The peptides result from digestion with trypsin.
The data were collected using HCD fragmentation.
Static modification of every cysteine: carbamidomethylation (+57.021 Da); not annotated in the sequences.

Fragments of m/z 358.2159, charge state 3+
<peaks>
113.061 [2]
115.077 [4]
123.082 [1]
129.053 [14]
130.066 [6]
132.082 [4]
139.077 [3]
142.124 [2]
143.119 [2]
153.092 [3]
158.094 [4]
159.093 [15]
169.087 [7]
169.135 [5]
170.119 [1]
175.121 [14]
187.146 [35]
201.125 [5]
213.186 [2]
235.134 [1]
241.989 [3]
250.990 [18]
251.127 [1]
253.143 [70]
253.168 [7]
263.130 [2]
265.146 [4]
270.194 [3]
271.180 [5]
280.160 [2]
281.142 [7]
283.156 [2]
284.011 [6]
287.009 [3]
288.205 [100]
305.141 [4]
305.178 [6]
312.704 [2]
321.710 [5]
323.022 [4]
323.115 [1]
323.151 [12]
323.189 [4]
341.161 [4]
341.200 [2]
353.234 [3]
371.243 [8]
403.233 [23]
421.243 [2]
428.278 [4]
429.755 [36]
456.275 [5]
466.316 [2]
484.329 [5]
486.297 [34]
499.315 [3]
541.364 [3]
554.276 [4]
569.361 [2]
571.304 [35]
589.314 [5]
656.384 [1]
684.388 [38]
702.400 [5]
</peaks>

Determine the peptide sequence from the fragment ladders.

With a charge of 3+, the precursor at m/z 358.2159 amounts to 1071.626 Da as a neutral molecule.

y series, reading in from the C-terminus, initial value water plus a proton (19.018):
y1 175.121: +156.103 = R
y2 288.205: +113.084 = L/I
y3 403.233: +115.028 = D
y4 589.314: +186.081 = W
y5 702.400: +113.086 = L/I
Intact peptide (MH+) less the final y ion: 370.23 = a stretch of undetermined residues

Reading the b ions from the N-terminus, with a proton (1.007) as the start:
b ion 371.243: +370.236 = a stretch of undetermined residues
b ion 484.329: +113.086 = L/I

From these steps alone: {370.236}LWDLR. Mass does not tell L from I, so L stands for either.

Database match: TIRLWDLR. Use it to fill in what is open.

Gap 370.236 -> TIR (370.233)
Calculated mass 1071.619 Da; observed 1071.626 Da.

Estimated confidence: confident, 99%
Matched peaks:
  158.09 y1-17
  159.09 imm. W
  175.12 y1
  187.15 a2
  270.19 y2-18
  271.18 y2-17
  288.21 y2
  353.23 b3-18
  371.24 b3
  403.23 y3
  421.24 y6-17^2
  429.76 y6^2
  456.28 internal-RLW
  466.32 b4-18
  484.33 b4
  486.30 y7^2
  569.36 internal-IRLW
  571.30 y4-18
  589.31 y4
  684.39 y5-18
  702.40 y5